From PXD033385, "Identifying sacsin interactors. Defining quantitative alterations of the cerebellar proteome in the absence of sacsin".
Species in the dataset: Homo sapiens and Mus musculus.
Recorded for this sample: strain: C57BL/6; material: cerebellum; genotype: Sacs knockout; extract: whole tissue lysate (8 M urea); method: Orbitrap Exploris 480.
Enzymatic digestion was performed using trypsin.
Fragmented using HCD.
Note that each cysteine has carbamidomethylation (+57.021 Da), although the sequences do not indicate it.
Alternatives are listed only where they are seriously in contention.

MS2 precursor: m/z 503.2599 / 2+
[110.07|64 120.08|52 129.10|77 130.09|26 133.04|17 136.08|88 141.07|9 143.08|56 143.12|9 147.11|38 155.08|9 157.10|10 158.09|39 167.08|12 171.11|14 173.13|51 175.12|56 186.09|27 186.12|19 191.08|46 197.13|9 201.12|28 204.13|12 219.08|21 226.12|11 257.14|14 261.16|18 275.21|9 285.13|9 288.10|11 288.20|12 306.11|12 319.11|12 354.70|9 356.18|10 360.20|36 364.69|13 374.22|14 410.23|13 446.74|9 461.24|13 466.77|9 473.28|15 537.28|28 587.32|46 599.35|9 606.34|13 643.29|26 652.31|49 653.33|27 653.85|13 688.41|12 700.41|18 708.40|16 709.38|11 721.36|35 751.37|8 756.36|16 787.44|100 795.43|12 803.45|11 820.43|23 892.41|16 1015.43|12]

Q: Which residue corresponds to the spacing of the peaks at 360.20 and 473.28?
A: gap=113.08; residue=leucine or isoleucine (L/I); residue mass=113.08

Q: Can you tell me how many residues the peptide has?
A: Length: 10 residues.

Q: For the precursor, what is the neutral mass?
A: The m/z less the proton mass (1.00728), all multiplied by 2, is 1004.505 Da.

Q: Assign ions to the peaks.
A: 158.09 -> y1-NH3, 175.12 -> y1, 186.09 -> internal GGA, 191.08 -> a2, 219.08 -> b2, 288.10 -> b3-H2O, 306.11 -> b3, 360.20 -> y4, 473.28 -> y5, 587.32 -> y6, 700.41 -> y7, 787.44 -> y8

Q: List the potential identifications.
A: SMSLNIGGAR - almost certain, 99%

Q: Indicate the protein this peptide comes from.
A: Phosphatidylinositol 4-kinase alpha (Pi4ka, E9Q3L2, Mus musculus), residues 1330 to 1339.

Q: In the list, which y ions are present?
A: y1, y4, y5, y6, y7 and y8.